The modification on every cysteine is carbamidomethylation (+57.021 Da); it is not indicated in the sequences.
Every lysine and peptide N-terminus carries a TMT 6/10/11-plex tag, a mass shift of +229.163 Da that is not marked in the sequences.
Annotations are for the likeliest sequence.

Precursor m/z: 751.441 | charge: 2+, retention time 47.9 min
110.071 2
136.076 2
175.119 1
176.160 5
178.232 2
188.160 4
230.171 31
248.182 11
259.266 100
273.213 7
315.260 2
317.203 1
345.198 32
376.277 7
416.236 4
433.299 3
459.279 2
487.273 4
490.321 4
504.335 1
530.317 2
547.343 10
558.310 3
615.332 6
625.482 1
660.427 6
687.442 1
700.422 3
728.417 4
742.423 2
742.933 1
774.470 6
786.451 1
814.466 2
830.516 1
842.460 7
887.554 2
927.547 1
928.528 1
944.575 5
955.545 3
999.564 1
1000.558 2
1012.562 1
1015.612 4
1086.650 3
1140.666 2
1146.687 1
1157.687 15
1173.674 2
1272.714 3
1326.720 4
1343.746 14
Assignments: 345.198 b1, 230.171 intact tag, 1157.687 y11, 547.343 y4, 842.460 b7, 376.277 y1, 615.332 b5, 774.470 y6, 660.427 y5, 944.575 y8, 490.321 y3, 487.273 b3, 416.236 b2, 728.417 b6, 1015.612 y9, 433.299 y2, 558.310 b4, 1086.650 y10, 700.422 a6, 955.545 b8, 887.554 y7, 459.279 a3, 530.317 y4-NH3, 814.466 a7, 1140.666 y11-NH3, 927.547 y8-NH3, 317.203 a1, 742.933 p-NH3²⁺, 1012.562 b9
Best match: N[Deamidated]AAAGLNLGGGK [99%]
Mods: deamidation on N1
Elemental formula: C59[13C]8H114N16[15N]2O20
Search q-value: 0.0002
Precursor neutral mass: 1500.867 Da

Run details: Source species: Bacillus subtilis PY79. Sample conditions: strain: PY79; material: mature spores; extract: high pH reversed-phase peptide fraction; fraction: 4. Digested with trypsin. MS/MS acquired on Orbitrap Fusion.